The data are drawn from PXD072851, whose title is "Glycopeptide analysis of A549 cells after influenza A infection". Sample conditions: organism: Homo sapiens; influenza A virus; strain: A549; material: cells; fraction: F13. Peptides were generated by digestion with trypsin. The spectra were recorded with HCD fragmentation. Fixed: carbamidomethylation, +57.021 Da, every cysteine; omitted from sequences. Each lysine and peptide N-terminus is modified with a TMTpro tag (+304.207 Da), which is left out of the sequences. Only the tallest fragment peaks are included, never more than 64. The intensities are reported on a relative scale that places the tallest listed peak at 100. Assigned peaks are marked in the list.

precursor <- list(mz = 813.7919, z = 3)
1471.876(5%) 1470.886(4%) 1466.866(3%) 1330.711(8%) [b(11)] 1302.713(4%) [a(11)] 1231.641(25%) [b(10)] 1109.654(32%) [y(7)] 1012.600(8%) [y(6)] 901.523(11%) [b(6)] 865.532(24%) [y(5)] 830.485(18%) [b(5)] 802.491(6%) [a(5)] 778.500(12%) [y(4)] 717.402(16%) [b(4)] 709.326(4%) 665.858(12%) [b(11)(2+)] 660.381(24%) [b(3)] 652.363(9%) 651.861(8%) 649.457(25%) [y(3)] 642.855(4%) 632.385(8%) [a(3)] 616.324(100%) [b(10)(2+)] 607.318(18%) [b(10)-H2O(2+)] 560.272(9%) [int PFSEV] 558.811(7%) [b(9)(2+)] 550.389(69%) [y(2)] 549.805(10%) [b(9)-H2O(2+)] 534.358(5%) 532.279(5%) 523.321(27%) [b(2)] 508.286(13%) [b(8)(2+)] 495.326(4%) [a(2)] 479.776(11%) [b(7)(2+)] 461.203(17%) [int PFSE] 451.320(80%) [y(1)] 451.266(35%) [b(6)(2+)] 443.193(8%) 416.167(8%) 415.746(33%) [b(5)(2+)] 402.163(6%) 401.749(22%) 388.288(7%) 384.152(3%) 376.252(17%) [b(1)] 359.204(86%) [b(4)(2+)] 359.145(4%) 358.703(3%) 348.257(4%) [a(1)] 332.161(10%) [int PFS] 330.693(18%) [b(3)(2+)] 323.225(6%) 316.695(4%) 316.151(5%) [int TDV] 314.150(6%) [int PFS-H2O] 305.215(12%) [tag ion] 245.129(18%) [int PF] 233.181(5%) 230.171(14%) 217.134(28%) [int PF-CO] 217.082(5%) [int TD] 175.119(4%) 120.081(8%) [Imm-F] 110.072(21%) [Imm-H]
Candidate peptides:
1) AFHGLAGGTDVPFSEVVK [0.99]
Molecular formula: C100[13C]14H177N23[15N]4O31 | Theoretical neutral mass: 2438.3455 Da | From protein: Xylulose kinase (XYLB, O75191) | Organism: Homo sapiens | Observed mass: 2438.354 Da